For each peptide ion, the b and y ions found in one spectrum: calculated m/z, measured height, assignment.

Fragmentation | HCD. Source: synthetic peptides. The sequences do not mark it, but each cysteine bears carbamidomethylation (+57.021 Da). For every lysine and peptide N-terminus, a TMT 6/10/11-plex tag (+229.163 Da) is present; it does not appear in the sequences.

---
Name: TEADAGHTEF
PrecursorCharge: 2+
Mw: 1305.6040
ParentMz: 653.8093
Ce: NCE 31
mz_values: [166.0863,331.2179,396.1765,456.2246,460.2605,506.7485,531.2976,533.2354,571.2698,590.2569,646.3245,661.2940,717.3616,774.3831,911.4420]
intensity_values: [20,20,30,579,50,569,30,60,420,20,579,60,190,999,140]
annotation: ["y1","b1","y3","b7^2","b2","b8^2","b3","y4","b9^2","y5","b4","y6","b5","b6","b7"]

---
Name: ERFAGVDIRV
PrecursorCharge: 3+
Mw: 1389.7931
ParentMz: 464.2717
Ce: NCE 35
mz_values: [258.1606,359.2128,387.2714,395.7241,445.2583,502.7718,559.3138,658.3882,729.4254]
intensity_values: [70,10,380,30,40,999,40,40,20]
annotation: ["b2^2","b1","y3","b5^2","b6^2","b7^2","b8^2","y6","y7"]

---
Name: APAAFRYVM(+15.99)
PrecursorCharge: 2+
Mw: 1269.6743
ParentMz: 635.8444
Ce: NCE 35
mz_values: [166.0532,265.1216,301.2073,422.2556,469.2972,503.7872,540.3343,553.3214,687.4027,873.4287,970.4815]
intensity_values: [140,80,999,340,80,170,310,350,100,30,270]
annotation: ["y1","y2","b1","b6^2","b3","b7^2","b4","b8^2","b5","y7","y8"]

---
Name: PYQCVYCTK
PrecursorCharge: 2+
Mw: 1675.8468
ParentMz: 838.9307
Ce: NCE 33
mz_values: [376.2757,477.3234,490.2863,618.3448,637.3541,778.3755,800.4174,877.4440,899.4858,1040.5073,1059.5165,1187.5751]
intensity_values: [799,599,599,599,799,599,999,599,400,400,400,400]
annotation: ["y1","y2","b2","b3","y3","b4","y4","b5","y5","b6","y6","y7"]

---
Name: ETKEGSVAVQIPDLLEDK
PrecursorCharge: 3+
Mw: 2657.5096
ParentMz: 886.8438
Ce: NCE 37
mz_values: [359.2128,376.2757,460.2605,473.7841,491.3027,502.2949,529.8002,545.8109,586.3422,595.3451,620.3453,630.8636,680.3978,733.4293,735.4243,744.4271,800.9692,817.5184,846.5134,907.0090,946.5610,961.5403,1003.5825,1058.5931,1090.6145,1171.6771,1189.6829,1260.7200,1299.7357,1359.7885,1469.8413,1487.8469]
intensity_values: [50,430,10,60,200,30,70,200,30,380,260,999,649,150,30,989,110,20,150,30,20,50,20,500,20,50,30,70,10,50,10,30]
annotation: ["b1","y1","b2","b4^2","y2","b5^2","y7^2","b6^2","y8^2","b7^2","y3","b8^2","b9^2","y4","y11^2","b10^2","b11^2","b3","y5","b13^2","b4","y6","b5","y7","b6","y8","b7","b8","y9","b9","y11","b10"]

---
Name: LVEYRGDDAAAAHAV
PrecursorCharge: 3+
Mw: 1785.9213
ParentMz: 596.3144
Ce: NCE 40
mz_values: [118.0863,189.1234,326.1823,343.2543,397.2194,442.3227,445.7685,474.2792,531.7927,571.3653,589.3062,624.8247,660.3433,695.8618,731.3804,734.4286,1177.6051,1319.6793,1390.7164]
intensity_values: [60,70,120,140,10,110,40,10,150,230,539,240,689,999,539,40,10,10,10]
annotation: ["y1","y2","y3","b1","y4","b2","b5^2","b6^2","b7^2","b3","b8^2","b9^2","b10^2","b11^2","b12^2","b4","b8","b10","b11"]